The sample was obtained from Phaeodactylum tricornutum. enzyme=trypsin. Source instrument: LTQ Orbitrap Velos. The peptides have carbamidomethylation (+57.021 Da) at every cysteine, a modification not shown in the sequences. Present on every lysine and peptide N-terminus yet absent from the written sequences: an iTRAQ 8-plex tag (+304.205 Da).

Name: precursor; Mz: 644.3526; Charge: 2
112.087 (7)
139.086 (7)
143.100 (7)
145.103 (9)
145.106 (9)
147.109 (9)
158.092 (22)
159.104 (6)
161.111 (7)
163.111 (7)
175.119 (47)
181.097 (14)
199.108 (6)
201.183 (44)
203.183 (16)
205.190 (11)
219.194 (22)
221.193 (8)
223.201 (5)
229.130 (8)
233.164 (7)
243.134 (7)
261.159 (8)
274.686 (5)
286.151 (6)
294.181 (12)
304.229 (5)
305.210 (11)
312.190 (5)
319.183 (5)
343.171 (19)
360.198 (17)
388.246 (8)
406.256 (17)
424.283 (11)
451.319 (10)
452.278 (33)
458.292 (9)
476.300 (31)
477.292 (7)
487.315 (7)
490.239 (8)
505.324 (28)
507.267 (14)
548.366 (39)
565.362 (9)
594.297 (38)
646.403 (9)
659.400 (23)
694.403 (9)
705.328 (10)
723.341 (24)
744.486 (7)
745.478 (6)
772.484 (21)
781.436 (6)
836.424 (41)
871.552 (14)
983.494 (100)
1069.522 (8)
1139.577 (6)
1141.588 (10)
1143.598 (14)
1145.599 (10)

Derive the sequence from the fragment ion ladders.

The precursor has m/z 644.3526 and charge 2+, which gives a neutral mass of 1286.691 Da.

y ladder, read from the C-terminal end, beginning with water plus a proton (19.018):
y1 175.119: +156.101 = R
y 360.198: +185.079 = a gap consistent with A + N, or G + Q
y 507.267: +147.069 = F
y 594.297: +87.030 = S
y 723.341: +129.044 = E
y 836.424: +113.083 = L/I
Going from the last y ion to the whole peptide (MH+): 451.27 = F with the terminal +304.21

b-ion series, N-terminus onward, starting at 1.007 (a proton):
b1 452.278: +451.271 = F with the terminal +304.21
b2 565.362: +113.084 = L/I
b3 694.403: +129.041 = E
b4 781.436: +87.033 = S

That gives FLESF{185.079}R; these steps do not settle the rest. Read L as L or I.

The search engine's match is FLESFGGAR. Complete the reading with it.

GGA accounts for the 185.079 gap (calc. 185.080).
Total: 1286.693 Da calculated, 1286.691 Da from the precursor.

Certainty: very high
Peak labels:
| m/z | ion |
|---|---|
| 112.09 | immonium R-NH3 |
| 158.09 | y1-NH3 |
| 175.12 | y1 |
| 229.13 | y2-NH3 |
| 286.15 | y3-NH3 |
| 305.21 | cleaved tag |
| 343.17 | y4-NH3 |
| 360.20 | y4 |
| 424.28 | a1 |
| 452.28 | b1 |
| 490.24 | y5-NH3 |
| 507.27 | y5 |
| 565.36 | b2 |
| 594.30 | y6 |
| 694.40 | b3 |
| 705.33 | y7-H2O |
| 723.34 | y7 |
| 781.44 | b4 |
| 836.42 | y8 |